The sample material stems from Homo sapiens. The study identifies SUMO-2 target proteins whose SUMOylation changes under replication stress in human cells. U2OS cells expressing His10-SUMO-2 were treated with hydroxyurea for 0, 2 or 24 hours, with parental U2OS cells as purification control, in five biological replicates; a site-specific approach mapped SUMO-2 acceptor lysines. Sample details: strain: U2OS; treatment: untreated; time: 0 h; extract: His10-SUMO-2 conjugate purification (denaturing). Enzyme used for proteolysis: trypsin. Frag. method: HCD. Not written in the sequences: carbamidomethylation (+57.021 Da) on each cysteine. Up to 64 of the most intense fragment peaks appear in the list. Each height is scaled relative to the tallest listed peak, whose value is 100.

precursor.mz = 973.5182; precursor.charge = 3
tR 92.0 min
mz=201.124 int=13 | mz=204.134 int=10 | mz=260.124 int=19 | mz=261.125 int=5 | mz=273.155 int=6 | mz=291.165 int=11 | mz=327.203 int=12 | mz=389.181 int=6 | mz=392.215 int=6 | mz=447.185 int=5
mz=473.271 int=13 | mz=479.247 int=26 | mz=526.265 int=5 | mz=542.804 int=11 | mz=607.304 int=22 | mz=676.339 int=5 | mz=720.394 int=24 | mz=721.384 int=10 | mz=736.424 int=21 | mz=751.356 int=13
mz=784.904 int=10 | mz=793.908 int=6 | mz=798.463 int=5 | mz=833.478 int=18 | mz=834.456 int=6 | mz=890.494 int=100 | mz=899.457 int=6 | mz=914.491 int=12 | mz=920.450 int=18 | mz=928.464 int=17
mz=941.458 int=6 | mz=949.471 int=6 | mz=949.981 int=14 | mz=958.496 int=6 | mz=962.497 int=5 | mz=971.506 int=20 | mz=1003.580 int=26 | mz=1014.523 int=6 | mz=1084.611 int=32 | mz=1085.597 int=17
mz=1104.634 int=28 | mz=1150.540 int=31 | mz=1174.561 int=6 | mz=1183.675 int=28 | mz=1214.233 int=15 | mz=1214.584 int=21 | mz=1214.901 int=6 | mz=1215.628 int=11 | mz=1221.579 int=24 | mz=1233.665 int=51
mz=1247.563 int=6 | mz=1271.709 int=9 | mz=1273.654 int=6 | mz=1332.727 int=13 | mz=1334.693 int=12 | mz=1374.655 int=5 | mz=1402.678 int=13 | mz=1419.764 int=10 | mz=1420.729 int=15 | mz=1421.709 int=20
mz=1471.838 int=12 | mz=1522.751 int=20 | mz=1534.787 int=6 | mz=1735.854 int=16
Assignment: SLSGKPSGSLGIVSNN(+0.98)SVETIGLLQSTSGK (weak, 55%) / SLSGKPSGSLGIVSN(+0.98)NSVETIGLLQSTSGK (weak, 40%)
Labelled peaks (first sequence):
- 204.134: y2
- 291.165: y3
- 392.215: y4
- 479.247: y5
- 607.304: y6
- 720.394: y7
- 833.478: y8
- 890.494: y9
- 1003.580: y10
- 1104.634: y11
- 1233.665: y12
- 1332.727: y13
- 1419.764: y14
- 1534.787: y15
- 1735.854: y17
- 201.124: b2
- 473.271: b5
- 914.491: b10
- 971.506: b11
- 1084.611: b12
- 542.804: b12(2+)
- 1183.675: b13
- 793.908: b17(2+)
- 958.496: b20(2+)
- 273.155: y3-H2O
- 784.904: b17-H2O(2+)
- 899.457: b19-NH3(2+)
- 949.471: b20-H2O(2+)
- 949.981: b20-NH3(2+)